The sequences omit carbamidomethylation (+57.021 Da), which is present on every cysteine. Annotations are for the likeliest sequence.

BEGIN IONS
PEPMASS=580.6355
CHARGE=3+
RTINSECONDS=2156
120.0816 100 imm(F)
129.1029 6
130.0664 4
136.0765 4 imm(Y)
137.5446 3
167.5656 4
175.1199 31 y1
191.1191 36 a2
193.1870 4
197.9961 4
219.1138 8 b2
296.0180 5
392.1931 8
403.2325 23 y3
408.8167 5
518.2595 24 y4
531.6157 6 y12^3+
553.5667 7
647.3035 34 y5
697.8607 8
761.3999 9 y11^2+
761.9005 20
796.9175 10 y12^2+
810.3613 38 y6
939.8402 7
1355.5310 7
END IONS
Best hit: FAQKRWIYEDVER
Estimated probability: 99%
Close rivals: -
Modifications: none; Chemical formula: C80H118N22O22; Matched intensity: 78%; Observed mass: 1738.885 Da; Residues whose order the peaks leave open: Q3-I7, V11-E12

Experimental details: Species of origin: Homo sapiens. The protease used was trypsin. Frag. method: HCD.